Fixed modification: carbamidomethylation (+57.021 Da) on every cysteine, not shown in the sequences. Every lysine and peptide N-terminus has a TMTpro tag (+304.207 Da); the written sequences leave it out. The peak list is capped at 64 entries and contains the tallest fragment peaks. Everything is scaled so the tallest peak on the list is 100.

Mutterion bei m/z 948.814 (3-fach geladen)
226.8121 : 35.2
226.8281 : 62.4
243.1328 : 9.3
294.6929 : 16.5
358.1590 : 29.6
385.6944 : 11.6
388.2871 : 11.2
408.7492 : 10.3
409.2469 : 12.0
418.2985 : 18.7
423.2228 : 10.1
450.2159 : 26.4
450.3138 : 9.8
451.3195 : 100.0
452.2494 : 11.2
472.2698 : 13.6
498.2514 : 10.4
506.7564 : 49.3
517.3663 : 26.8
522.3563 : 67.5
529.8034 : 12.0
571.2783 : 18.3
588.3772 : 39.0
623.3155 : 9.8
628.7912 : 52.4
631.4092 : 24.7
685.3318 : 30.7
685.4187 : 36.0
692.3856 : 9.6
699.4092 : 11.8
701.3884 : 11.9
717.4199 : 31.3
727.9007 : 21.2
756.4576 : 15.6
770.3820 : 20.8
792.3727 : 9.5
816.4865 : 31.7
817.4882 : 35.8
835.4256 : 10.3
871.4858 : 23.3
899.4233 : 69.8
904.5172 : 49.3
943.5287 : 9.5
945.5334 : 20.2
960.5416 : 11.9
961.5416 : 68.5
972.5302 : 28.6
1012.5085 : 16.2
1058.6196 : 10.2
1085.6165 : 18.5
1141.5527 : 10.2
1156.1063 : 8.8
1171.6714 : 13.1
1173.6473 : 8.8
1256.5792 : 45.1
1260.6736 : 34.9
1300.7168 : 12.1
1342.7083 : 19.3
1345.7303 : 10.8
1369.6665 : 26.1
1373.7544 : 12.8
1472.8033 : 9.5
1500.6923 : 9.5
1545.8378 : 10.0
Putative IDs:
- M(ox)GNFELEDLMTSALTDAYAK [0.99]
Modified residues: oxidation on M1 | Chemical formula: C112[13C]14H200N24[15N]4O41S2 | Theoretical neutral mass: 2843.4218 Da | Share of listed intensity explained: 36% | Backbone bonds with an ion: 16 of 19 | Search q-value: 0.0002 | Observed mass: 2843.420 Da | Order not shown by the fragments: G2-N3, T11-A13
Fragment matches: 451.3195 (y1) | 522.3563 (y2) | 685.4187 (y3) | 756.4576 (y4) | 871.4858 (y5) | 972.5302 (y6) | 1085.6165 (y7) | 452.2494 (b1) | 623.3155 (b3) | 770.3820 (b4) | 899.4233 (b5) | 1012.5085 (b6) | 1141.5527 (b7) | 1256.5792 (b8) | 1369.6665 (b9) | 1500.6923 (b10) | 835.4256 (b5-CH4SO) | 358.1590 (int LED)
Likely also present: LVNWSGPLETAISDLEVEHK (3+), giving 517.3663 (b2) | 588.3772 (y2) | 631.4092 (b3) | 717.4199 (y3) | 816.4865 (y4) | 817.4882 (b4) | 904.5172 (b5) | 945.5334 (y5) | 961.5416 (b6) | 1058.6196 (y6) | 1171.6714 (b8) | 1173.6473 (y7) | 1260.6736 (y8) | 1300.7168 (b9) | 1373.7544 (y9) | 1472.8033 (b11) | 1545.8378 (y11)

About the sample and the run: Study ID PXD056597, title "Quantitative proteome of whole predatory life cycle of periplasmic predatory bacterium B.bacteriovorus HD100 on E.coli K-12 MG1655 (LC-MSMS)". This sample is of Bdellovibrio bacteriovorus HD100 origin. Sample details: strain: HD100 and K-12 MG1655; material: cell pellet; genotype: wild type; medium: Ca/HEPES buffer. Enzymatic digestion was performed using trypsin. The mass spectrometer used for acquisition was Orbitrap Fusion Lumos.